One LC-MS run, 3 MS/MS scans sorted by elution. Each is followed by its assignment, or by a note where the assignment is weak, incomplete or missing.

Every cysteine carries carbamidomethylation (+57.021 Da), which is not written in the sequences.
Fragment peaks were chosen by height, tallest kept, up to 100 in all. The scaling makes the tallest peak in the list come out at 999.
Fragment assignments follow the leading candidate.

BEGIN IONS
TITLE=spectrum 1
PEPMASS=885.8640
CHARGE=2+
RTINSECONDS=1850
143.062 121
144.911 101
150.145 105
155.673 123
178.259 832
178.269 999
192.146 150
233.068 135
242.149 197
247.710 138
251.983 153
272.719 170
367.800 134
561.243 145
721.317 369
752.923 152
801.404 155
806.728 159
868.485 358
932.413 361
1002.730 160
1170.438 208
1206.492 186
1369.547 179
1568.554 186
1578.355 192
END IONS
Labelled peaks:
ion	m/z
y6	721.317
y8 +PN	932.413
y10 +NC	1206.492
y11 +Y	1369.547
b2 +LQ	242.149
Matches:
- LQCYNCPNPTTDCK | very likely, 90%

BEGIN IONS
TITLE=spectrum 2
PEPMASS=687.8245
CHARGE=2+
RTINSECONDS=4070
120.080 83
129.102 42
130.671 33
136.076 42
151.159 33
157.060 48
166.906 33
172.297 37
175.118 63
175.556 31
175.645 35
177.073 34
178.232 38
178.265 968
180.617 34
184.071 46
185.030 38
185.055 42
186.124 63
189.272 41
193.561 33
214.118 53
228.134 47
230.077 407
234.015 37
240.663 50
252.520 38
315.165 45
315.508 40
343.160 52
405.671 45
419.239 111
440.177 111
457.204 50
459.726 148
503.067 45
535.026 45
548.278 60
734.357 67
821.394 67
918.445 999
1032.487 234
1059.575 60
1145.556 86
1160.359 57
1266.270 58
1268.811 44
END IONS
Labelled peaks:
ion	m/z
y1 +R	175.118
y3 +PF	419.239
y4 +E	548.278
y5 +W	734.357
y6 +S	821.394
y7 +P	918.445
y7^2	459.726
y8 +N	1032.487
b2 +NN[+0.9840]	230.077
b3 +L	343.160
b4 +N	457.204
b4-17	440.177
a3	315.165
LN internal	228.134
imm F	120.080
Matches:
- NN[+0.9840]LNPSWEPFR | likely, 65%
- N[+0.9840]NLNPSWEPFR | long shot, 30%

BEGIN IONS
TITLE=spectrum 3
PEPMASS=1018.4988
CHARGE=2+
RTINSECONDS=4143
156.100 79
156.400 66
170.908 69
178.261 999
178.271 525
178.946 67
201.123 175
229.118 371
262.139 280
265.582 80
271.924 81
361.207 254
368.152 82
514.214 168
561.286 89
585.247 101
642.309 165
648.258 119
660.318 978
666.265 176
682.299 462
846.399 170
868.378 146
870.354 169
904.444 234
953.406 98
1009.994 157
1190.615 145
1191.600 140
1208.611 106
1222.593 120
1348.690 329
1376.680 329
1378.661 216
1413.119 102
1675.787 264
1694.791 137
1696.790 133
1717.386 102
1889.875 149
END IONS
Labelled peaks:
ion	m/z
y2 +DK	262.139
y3 +V	361.207
y5 +SD[+21.9819]	585.247
y6 +P	682.299
y7 +W	868.378
y10 +LQL	1222.593
y14	1694.791
y15^2 +L	904.444
b2 +VE	229.118
b14	1675.787
b16 +VD	1889.875
a2	201.123
parent-17^2	1009.994
Matches:
- VELSEQQLQLWPSDVDK with a sodium ion in place of a proton (+21.982 Da) (unlocalised) | very likely, 90%

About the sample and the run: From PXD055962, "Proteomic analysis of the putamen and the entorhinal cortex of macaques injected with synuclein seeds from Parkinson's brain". Baboons were injected in the striatum with small or large alpha-synuclein proteopathic seeds purified from Parkinson's disease brains to study prion-like spreading in primates. Proteomics of the putamen (local) and entorhinal cortex (distant) was performed to assess temporal and spatial responses to seed injection. Protease for the digest: trypsin. MS2 spectra: HCD, acquired on Orbitrap Fusion Lumos.